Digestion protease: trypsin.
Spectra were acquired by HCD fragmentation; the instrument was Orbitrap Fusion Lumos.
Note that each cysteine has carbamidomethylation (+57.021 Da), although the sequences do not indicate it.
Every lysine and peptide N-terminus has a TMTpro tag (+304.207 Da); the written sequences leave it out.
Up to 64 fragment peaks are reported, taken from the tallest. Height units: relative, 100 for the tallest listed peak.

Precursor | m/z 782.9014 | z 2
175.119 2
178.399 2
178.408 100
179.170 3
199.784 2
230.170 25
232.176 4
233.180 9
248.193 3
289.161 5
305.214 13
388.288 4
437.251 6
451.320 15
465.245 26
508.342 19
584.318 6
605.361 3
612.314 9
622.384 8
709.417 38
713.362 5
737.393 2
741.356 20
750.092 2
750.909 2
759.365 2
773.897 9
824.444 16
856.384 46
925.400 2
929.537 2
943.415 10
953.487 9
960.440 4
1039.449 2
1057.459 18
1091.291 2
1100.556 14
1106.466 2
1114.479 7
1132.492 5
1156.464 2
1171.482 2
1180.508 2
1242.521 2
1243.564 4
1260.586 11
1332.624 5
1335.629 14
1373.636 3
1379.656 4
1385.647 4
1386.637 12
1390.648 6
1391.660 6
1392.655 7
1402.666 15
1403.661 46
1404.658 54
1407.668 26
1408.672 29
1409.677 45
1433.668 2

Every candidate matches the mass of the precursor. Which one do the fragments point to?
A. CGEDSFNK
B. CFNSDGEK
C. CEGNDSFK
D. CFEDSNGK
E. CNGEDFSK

D; CFEDSNGK.

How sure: 99%
Identified fragments:
ion	m/z
y1	451.320
y2	508.342
y3	622.384
y4	709.417
y5	824.444
y6	953.487
y7	1100.556
b1	465.245
b2	612.314
b3	741.356
b4	856.384
b5	943.415
b6	1057.459
b7	1114.479
y3-17	605.361
b5-18	925.400
b6-18	1039.449
a1	437.251
a2	584.318
a3	713.362
prec-18^2	773.897
tag ion	305.214